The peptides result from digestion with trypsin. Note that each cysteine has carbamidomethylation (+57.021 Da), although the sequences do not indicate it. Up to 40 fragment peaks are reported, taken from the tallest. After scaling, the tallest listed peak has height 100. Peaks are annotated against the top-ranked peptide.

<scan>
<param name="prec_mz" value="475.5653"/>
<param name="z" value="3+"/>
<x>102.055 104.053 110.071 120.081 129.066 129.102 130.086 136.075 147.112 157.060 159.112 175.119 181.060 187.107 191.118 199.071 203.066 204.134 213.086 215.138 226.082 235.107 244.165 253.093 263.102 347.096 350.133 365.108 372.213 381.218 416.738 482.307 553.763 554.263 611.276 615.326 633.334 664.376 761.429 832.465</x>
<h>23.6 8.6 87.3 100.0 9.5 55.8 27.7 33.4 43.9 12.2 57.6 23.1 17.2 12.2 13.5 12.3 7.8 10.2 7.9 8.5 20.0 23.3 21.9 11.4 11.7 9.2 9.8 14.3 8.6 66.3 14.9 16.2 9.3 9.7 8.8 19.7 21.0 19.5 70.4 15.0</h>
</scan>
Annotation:
102.06  a1
120.08  immonium F
129.10  y1-H2O
130.09  y1-NH3
147.11  y1
203.07  int. SD
226.08  b2-H2O
235.11  int. DF-CO
263.10  int. DF
350.13  int. SDF
372.21  y6-H2O 2+
381.22  y6 2+
416.74  y7 2+
615.33  int. PFRVD
664.38  y5
761.43  y6
832.47  y7
Potential peptides: {"ENSDFAPFRVDK": 0.90}
Precursor error: +0.6 ppm | Explained intensity: 55% | Bond coverage: 4 of 11 | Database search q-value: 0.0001 | Precursor neutral mass: 1423.674 Da | Residues whose order the peaks leave open: E1-F5, F8-D11